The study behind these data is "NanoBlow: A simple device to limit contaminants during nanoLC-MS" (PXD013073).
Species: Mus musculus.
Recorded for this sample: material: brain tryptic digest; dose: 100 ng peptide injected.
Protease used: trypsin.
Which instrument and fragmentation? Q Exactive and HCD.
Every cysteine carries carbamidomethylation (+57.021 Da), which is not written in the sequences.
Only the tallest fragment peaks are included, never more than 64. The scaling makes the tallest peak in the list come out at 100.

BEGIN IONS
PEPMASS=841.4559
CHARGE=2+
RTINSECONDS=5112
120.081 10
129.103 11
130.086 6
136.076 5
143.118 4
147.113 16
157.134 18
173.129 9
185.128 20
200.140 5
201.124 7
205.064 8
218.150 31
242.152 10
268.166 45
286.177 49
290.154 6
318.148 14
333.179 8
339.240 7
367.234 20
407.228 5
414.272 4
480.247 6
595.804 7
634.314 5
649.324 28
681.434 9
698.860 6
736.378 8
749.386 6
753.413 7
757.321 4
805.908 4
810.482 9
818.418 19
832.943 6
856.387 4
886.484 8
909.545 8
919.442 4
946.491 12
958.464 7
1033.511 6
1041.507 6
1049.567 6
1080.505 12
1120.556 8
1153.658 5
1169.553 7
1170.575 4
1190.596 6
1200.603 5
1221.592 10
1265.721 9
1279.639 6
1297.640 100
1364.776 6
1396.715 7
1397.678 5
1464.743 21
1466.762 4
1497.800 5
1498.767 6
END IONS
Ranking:
1. M[+15.9949]GLVDQLVEPLGPGIK	fairly high, 90%
Mass error: -8.8 ppm
Share of listed intensity explained: 15%
Cleavages seen: 8 of 15
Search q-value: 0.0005
Protein: Trifunctional enzyme subunit alpha, mitochondrial (Hadha, Q8BMS1)
Residues: 215-230
Protein's organism: Mus musculus
Precursor neutral mass: 1680.897 Da
Residues the ladder does not order: M1-G2, D5-L7, P10-G12, P13-I15
Assigned peaks:
  129.103 y1-H2O+
  130.086 y1-NH3+
  147.113 y1+
  205.064 b2+
  290.154 a3+
  318.148 b3+
  414.272 y4+
  681.434 y7+
  810.482 y8+
  832.943 precursor-NH3++
  909.545 y9+
  1265.721 y12+
  1364.776 y13+